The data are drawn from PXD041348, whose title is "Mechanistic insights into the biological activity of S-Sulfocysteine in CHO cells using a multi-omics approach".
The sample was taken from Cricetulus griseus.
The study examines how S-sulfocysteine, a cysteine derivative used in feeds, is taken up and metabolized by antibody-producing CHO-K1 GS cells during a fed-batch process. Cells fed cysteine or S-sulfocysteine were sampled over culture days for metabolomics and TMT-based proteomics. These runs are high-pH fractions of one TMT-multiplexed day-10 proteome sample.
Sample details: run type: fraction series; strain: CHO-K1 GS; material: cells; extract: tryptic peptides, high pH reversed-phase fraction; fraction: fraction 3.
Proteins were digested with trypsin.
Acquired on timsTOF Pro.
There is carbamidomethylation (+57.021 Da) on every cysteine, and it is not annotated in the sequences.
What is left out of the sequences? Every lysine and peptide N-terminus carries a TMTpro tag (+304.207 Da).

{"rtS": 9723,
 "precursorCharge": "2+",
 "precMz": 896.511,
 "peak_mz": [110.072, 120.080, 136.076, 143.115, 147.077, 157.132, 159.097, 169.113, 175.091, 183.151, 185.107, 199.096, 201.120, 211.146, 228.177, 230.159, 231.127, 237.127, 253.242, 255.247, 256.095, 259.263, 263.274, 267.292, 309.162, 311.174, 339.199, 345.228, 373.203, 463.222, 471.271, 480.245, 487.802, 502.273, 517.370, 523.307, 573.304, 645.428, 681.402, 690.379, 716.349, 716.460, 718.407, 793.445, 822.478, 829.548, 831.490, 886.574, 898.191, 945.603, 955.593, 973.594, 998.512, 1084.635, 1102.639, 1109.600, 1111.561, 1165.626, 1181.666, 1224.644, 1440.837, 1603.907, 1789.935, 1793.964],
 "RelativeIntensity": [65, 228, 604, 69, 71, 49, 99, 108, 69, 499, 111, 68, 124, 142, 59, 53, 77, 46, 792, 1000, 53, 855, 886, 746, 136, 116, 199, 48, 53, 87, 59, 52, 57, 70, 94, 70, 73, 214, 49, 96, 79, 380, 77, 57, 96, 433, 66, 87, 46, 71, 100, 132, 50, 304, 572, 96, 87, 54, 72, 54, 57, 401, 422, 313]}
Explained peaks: 480.245 = y4, 690.379 = y6, 517.370 = b2, 645.428 = b3, 716.460 = b4, 829.548 = b5, 886.574 = b6, 973.594 = b7, 1102.639 = b8, 1440.837 = b11, 1603.907 = b12, 463.222 = y4-NH3, 955.593 = b7-H2O, 1084.635 = b8-H2O, 1181.666 = b9-H2O, 945.603 = a7, 573.304 = internal PIQYA, 136.076 = imm(Y)
Putative peptide: VLQALGSEPIQYAV
Assignment confidence: 0.99
Modifications: only the fixed ones; Chemical formula: C76[13C]7H135N17[15N]2O24; Monoisotopic mass: 1791.0103 Da; Bond coverage: 10 of 13; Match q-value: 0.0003; Protein's organism: Cricetulus griseus; Neutral mass: 1791.007 Da; Order not fixed by the main ion series: V1-L2, P9-I10, A13-V14